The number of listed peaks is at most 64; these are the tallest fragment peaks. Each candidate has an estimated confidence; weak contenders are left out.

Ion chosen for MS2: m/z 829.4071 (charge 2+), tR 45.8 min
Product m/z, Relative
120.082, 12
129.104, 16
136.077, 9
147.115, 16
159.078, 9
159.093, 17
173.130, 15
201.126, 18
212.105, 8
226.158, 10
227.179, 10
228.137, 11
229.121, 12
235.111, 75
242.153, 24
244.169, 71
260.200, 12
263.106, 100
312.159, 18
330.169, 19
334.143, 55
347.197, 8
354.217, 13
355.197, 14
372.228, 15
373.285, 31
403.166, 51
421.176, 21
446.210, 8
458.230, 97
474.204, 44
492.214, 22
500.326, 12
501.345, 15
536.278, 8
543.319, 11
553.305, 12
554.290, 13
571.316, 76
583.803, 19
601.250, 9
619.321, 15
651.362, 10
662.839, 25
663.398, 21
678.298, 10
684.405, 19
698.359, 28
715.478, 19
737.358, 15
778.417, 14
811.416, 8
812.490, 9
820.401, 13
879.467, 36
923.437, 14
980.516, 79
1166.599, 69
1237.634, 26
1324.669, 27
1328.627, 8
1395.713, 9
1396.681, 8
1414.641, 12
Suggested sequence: DFASAWTTDYKQPK
Match confidence: high
Competing matches: none found
Modified residues: none | Elemental formula: C76H108N18O24 | Precursor error: +12.8 ppm | Bonds covered: 11 of 13 | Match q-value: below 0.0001 | Precursor neutral mass: 1656.800 Da | Residues whose order the peaks leave open: D1-F2, D9-Y10
Interpreted peaks: 120.08 = immonium F; 129.10 = y1-H2O; 136.08 = immonium Y; 147.12 = y1; 159.08 = internal AS; 159.09 = immonium W; 226.16 = y2-H2O; 235.11 = a2; 244.17 = y2; 263.11 = b2; 334.14 = b3; 354.22 = y3-H2O; 372.23 = y3; 403.17 = b4-H2O; 421.18 = b4; 446.21 = internal SAWT; 474.20 = b5-H2O; 492.21 = b5; 500.33 = y4; 583.80 = y9++; 619.32 = y10++; 662.84 = y11++; 678.30 = b6; 698.36 = y12++; 778.42 = y6; 820.40 = p-H2O++; 879.47 = y7; 980.52 = y8; 1166.60 = y9; 1237.63 = y10; 1324.67 = y11; 1395.71 = y12; 1414.64 = b12

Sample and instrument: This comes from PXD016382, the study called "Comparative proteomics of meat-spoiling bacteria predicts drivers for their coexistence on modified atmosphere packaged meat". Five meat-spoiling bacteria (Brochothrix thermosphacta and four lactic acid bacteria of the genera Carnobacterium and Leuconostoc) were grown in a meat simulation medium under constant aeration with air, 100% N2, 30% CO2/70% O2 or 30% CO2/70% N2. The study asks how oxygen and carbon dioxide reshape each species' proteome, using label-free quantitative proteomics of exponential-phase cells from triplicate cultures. Sample details: material: bacterial cells; medium: meat simulation medium; time: exponential growth phase. Proteolytic enzyme: trypsin. The spectra come from Q Exactive HF-X, and fragmentation was by HCD.